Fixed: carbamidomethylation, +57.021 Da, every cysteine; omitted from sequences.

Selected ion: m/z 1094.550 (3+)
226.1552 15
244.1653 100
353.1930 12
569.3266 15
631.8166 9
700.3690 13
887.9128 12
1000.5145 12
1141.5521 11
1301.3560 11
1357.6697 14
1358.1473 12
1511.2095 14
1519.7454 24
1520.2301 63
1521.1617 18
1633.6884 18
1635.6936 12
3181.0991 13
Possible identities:
#1 HSKPTQANPQGGISNQEASIHVSNVMPLDPK [60%]
Interpreted peaks:
244.1653: y2
1519.7454: b29²⁺
569.3266: y5
226.1552: y2-H2O
1511.2095: b29-NH3²⁺
1357.6697: y26-NH3²⁺
700.3690: y6
887.9128: b17²⁺
1000.5145: y9
353.1930: b3
1141.5521: b22²⁺

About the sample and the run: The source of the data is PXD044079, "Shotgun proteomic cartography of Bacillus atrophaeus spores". Source organism: Bacillus atrophaeus ATCC 9372. Digestion: trypsin. The measurements were made on Q Exactive HF.